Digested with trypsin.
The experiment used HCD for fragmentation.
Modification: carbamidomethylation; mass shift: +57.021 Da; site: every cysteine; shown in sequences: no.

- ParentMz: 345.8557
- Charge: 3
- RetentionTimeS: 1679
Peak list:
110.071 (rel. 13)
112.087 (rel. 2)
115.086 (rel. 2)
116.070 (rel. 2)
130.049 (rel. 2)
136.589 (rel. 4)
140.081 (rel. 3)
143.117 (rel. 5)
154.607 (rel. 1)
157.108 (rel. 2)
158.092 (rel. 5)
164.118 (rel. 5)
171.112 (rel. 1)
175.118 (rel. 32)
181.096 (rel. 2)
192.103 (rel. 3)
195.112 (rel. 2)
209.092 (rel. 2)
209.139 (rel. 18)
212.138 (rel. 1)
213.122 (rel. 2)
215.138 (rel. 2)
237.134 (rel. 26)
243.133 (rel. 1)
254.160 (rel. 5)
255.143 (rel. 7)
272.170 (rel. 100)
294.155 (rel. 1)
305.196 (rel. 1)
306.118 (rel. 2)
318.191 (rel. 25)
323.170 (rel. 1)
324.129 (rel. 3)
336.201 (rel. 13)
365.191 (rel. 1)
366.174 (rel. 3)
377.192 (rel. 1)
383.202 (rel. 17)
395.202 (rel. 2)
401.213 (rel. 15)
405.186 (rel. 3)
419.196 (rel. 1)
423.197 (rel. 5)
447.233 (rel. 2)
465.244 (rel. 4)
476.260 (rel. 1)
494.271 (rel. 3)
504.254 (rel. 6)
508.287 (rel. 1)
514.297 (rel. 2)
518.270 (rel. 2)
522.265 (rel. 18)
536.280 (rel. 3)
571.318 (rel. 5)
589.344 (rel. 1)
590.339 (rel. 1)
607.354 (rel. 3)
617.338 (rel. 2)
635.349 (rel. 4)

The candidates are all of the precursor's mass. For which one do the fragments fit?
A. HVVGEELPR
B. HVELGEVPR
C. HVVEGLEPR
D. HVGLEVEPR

Option: C; peptide: HVVEGLEPR. The counts of b and y ions that match are 7 for A, 6 for B, 11 for C and 8 for D.

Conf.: near certain
Assigned peaks:
y2: 272.170
y1: 175.118
b2: 237.134
b3-18: 318.191
b5: 522.265
a2: 209.139
y3-18: 383.202
y3: 401.213
b3: 336.201
imm(H): 110.071
y2-17: 255.143
b5-18: 504.254
y2-18: 254.160
y5: 571.318
y1-17: 158.092
internal-GL-28: 143.117
y2^2: 136.589
b6: 635.349
b4: 465.244
a5: 494.271
y3-18^2: 192.103
a6: 607.354
internal-LE-28: 215.138
y4: 514.297
y1-18: 157.108
b6-18: 617.338
b4-18: 447.233
imm(R-17): 112.087
internal-LE: 243.133
internal-GL: 171.112